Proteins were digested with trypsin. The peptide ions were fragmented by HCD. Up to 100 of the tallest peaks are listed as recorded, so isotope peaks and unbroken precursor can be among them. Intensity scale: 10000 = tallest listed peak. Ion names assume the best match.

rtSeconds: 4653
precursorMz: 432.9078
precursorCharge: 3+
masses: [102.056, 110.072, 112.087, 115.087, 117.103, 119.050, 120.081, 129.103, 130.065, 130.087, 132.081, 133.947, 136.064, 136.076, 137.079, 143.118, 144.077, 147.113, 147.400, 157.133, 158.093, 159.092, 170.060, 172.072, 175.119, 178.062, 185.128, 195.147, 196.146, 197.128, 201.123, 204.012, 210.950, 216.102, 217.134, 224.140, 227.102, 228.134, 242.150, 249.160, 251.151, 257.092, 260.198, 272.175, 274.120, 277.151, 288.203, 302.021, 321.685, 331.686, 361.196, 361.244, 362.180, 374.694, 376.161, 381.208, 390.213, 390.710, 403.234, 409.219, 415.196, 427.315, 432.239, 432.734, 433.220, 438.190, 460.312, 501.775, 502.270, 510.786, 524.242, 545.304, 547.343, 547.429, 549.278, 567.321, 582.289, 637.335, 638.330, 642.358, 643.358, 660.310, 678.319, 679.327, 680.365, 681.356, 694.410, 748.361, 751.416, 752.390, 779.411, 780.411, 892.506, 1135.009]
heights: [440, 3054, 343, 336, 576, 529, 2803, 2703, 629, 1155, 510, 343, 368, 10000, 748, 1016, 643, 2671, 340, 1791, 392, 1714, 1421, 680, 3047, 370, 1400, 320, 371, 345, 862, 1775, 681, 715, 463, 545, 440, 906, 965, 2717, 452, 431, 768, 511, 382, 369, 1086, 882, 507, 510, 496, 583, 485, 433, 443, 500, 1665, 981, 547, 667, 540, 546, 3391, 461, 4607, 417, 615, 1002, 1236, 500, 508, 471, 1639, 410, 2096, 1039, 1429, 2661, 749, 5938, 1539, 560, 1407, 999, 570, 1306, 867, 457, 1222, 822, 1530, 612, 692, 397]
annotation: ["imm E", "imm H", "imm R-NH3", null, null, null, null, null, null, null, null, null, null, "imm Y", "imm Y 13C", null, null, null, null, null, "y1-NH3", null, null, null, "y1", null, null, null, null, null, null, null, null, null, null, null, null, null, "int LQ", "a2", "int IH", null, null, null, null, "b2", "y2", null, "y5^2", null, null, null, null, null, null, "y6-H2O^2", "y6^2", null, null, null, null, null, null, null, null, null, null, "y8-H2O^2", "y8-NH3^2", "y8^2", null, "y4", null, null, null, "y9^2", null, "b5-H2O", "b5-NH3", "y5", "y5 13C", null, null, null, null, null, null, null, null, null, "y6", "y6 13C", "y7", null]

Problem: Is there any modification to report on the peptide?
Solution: No, nothing to report.

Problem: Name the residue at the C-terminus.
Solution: Arginine, i.e. R.

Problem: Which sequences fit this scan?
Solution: YLQIHPQELR
Est. probability: 99%

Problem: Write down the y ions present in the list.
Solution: y1, y2, y4, y5, y6, y7, y8 and y9.